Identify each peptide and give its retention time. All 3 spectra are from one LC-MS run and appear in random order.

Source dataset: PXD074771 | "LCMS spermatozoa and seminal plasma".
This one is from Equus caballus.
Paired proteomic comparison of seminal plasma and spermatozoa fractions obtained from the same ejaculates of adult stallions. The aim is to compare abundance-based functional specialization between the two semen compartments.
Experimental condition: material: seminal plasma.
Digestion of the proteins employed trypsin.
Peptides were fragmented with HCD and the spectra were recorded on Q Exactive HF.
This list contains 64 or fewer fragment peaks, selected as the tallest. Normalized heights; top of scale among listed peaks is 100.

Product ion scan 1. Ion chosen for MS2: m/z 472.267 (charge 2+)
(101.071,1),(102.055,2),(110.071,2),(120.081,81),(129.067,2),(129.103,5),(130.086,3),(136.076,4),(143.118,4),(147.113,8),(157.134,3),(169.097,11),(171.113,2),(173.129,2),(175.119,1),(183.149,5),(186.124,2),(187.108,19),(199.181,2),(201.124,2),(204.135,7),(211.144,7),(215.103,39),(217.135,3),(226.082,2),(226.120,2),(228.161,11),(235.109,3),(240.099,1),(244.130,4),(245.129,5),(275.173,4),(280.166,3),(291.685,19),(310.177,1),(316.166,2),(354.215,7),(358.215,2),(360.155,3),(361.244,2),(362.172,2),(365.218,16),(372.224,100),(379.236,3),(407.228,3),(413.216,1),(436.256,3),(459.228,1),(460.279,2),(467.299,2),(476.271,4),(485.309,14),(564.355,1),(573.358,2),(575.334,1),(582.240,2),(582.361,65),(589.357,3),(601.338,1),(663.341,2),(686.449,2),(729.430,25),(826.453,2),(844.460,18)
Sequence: VDFPLPAGK
Match probability: 99%
What each peak is:
m/z 101.071: internal-AG-CO
m/z 120.081: imm F
m/z 129.067: internal-AG
m/z 129.103: y1-H2O
m/z 130.086: y1-NH3
m/z 147.113: y1
m/z 169.097: internal-PA
m/z 183.149: internal-PL-CO
m/z 186.124: y2-H2O
m/z 187.108: a2
m/z 204.135: y2
m/z 211.144: internal-PL
m/z 215.103: b2
m/z 217.135: internal-FP-CO
m/z 226.120: internal-PAG
m/z 245.129: internal-FP
m/z 275.173: y3
m/z 291.685: y6++
m/z 354.215: y4-H2O
m/z 358.215: internal-FPL
m/z 360.155: internal-DFP
m/z 362.172: b3
m/z 365.218: y7++
m/z 372.224: y4
m/z 379.236: internal-PLPA
m/z 436.256: internal-PLPAG
m/z 459.228: b4
m/z 485.309: y5
m/z 582.361: y6
m/z 729.430: y7
m/z 826.453: y8-H2O
m/z 844.460: y8
RT (min): 31.9

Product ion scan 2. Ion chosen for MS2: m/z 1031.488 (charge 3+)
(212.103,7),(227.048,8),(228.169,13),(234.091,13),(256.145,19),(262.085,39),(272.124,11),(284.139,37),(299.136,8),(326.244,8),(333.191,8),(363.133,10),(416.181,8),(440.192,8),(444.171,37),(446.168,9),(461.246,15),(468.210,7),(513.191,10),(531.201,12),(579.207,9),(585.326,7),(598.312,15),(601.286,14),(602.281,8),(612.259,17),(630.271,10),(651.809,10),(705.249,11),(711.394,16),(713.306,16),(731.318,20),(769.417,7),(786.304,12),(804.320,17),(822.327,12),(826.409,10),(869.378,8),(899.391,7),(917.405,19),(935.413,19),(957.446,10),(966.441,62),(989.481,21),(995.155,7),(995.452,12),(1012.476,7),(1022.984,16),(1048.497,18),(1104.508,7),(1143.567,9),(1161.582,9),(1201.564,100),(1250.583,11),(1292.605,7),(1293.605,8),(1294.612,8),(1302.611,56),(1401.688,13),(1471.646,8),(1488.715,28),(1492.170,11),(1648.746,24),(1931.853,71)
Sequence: TC(+57.02)TTDGSVLLIPWC(+57.02)SVTPDYDLHGAWK
Match probability: 99%
What each peak is:
m/z 234.091: a2
m/z 256.145: internal-PW-CO
m/z 262.085: b2
m/z 284.139: internal-PW
m/z 326.244: internal-VLL
m/z 333.191: y2
m/z 363.133: b3
m/z 444.171: internal-PWC(+57.02)
m/z 446.168: b4-H2O
m/z 461.246: y4
m/z 531.201: internal-PWC(+57.02)S
m/z 579.207: b5
m/z 598.312: y5
m/z 601.286: y10++
m/z 630.271: internal-PWC(+57.02)SV
m/z 651.809: y11++
m/z 705.249: b7-H2O
m/z 711.394: y6
m/z 731.318: internal-PWC(+57.02)SVT
m/z 804.320: b8-H2O
m/z 822.327: b8
m/z 917.405: b9-H2O
m/z 935.413: b9
m/z 966.441: y16++
m/z 989.481: y8
m/z 1022.984: y17++
m/z 1048.497: b10
m/z 1104.508: y9
m/z 1143.567: b11-H2O
m/z 1161.582: b11
m/z 1201.564: y10
m/z 1302.611: y11
m/z 1401.688: y12
m/z 1488.715: y13
m/z 1648.746: y14
RT (min): 46.1

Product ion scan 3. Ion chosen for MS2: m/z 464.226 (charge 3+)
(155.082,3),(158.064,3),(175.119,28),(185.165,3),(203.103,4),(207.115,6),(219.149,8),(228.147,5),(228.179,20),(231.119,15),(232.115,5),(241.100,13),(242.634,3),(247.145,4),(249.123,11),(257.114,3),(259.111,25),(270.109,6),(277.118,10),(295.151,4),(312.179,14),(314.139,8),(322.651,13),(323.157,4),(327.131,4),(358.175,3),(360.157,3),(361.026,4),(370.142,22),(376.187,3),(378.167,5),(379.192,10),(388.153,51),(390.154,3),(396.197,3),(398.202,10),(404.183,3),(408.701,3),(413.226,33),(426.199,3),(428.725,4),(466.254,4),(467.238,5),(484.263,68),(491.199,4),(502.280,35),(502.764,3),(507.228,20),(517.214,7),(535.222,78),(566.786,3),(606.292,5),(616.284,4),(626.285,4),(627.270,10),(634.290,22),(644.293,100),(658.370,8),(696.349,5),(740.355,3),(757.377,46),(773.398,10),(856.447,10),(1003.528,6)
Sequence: (+26.02)-MTEFVLC(+57.02)ATHR
Match probability: 90%
What each peak is:
m/z 158.064: b1
m/z 175.119: y1
m/z 207.115: y3++
m/z 219.149: internal-FV-CO
m/z 231.119: a2
m/z 241.100: b2-H2O
m/z 242.634: y4++
m/z 247.145: internal-FV
m/z 249.123: internal-EF-CO
m/z 259.111: b2
m/z 277.118: internal-EF
m/z 295.151: y2-NH3
m/z 312.179: y2
m/z 314.139: y5-NH3++
m/z 322.651: y5++
m/z 358.175: internal-EFV-H2O
m/z 360.157: a3
m/z 370.142: b3-H2O
m/z 376.187: internal-EFV
m/z 378.167: internal-TEF
m/z 379.192: y6++
m/z 388.153: b3
m/z 396.197: y3-NH3
m/z 413.226: y3
m/z 428.725: y7++
m/z 466.254: y4-H2O
m/z 467.238: y4-NH3
m/z 484.263: y4
m/z 507.228: a4
m/z 517.214: b4-H2O
m/z 535.222: b4
m/z 566.786: y9++
m/z 606.292: a5
m/z 616.284: b5-H2O
m/z 626.285: y5-H2O
m/z 627.270: y5-NH3
m/z 634.290: b5
m/z 644.293: y5
m/z 740.355: y6-NH3
m/z 757.377: y6
m/z 856.447: y7
RT (min): 38.1